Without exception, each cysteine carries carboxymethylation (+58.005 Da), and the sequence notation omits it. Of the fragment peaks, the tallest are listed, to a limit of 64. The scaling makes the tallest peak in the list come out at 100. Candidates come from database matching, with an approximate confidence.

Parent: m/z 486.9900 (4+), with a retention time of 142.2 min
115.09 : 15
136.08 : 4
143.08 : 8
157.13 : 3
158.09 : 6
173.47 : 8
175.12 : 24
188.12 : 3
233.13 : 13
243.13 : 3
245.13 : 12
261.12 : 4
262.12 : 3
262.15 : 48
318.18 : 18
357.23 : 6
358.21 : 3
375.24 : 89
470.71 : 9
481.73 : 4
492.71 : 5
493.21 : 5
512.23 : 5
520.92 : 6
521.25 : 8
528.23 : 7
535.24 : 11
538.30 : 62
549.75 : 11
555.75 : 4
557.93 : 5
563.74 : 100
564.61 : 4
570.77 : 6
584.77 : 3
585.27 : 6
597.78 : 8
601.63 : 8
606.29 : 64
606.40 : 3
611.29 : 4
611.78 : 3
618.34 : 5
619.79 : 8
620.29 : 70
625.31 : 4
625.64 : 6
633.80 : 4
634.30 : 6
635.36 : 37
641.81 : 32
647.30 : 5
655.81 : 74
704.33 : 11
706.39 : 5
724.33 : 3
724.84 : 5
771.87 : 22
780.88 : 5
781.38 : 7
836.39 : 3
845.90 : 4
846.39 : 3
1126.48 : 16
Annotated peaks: 175.12 y1 +R, 262.15 y2 +S, 375.24 y3 +L, 188.12 y3^2+, 538.30 y4 +Y, 635.36 y5 +P, 318.18 y5^2+, 706.39 y6 +A, 724.33 y12^2+, 780.88 y13^2+ +L, 143.08 b2 +AA, 1126.48 b10, 158.09 y1-NH3, 245.13 y2-NH3, 357.23 y3-H2O, 358.21 y3-NH3, 771.87 y13-H2O^2+, 836.39 y14-H2O^2+, 115.09 a2, 233.13 int. PY-CO, 243.13 int. LE, 261.12 int. PY, 136.08 Y immonium, 724.84 y12^2+ M+1, 781.38 y13^2+ M+1
Putative peptide: AALELFEQEGLAPYLSR plus a calcium ion in place of two protons (+37.947 Da), site not determined
Confidence: 90%
Protein match: Bifunctional ligase/repressor BirA (birA, P06709)
Position in protein: 248-264
Species: Escherichia coli

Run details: The analysed material came from Homo sapiens. Proteins were cut into peptides with trypsin. The mass spectrometer used for acquisition was Orbitrap Fusion.